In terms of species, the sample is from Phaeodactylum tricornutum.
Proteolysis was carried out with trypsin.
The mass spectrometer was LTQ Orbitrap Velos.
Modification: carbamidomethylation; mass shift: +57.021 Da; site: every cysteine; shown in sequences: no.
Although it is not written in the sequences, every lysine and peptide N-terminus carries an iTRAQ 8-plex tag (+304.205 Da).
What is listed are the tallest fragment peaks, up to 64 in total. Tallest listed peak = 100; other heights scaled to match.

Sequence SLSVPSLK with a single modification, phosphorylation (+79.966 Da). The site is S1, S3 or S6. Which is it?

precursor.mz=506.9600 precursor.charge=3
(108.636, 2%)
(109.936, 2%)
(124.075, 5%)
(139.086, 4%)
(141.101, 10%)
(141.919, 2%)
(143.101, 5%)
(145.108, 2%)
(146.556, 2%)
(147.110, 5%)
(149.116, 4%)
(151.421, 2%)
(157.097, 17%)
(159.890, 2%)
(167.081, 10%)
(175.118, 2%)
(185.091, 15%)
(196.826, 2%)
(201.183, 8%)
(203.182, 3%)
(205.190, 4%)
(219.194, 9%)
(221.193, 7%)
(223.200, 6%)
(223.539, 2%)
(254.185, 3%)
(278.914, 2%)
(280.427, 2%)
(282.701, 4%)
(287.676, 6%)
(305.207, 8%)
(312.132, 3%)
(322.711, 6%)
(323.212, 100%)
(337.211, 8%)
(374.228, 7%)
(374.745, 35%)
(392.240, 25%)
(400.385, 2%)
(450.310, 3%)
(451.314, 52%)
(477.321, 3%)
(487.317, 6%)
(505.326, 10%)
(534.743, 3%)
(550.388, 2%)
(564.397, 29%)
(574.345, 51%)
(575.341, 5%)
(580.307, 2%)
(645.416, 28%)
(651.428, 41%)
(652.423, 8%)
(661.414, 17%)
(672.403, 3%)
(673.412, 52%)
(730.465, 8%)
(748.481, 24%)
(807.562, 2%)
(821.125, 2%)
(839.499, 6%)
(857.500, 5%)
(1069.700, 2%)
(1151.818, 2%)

S3 bears the modification, and the peptide is SLS[Phospho]VPSLK. Localization to S3 is in line with b1 at 392.240 and b2 at 505.326; localization to S1 is not. The site that agrees with y4++ at 374.745, y3 at 651.428 and y4 at 748.481 is S3 and not S6.

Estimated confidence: 99%
Fragment assignments: 451.314 (y1); 673.412 (b4-H3PO4); 574.345 (b3-H3PO4); 651.428 (y3); 374.745 (y4++); 564.397 (y2); 392.240 (b1); 748.481 (y4); 157.097 (PS-CO internal); 185.091 (PS internal); 505.326 (b2); 167.081 (PS-H2O internal); 730.465 (y4-H2O); 305.207 (intact tag); 487.317 (b2-H2O); 857.500 (b6-H3PO4); 282.701 (y2++)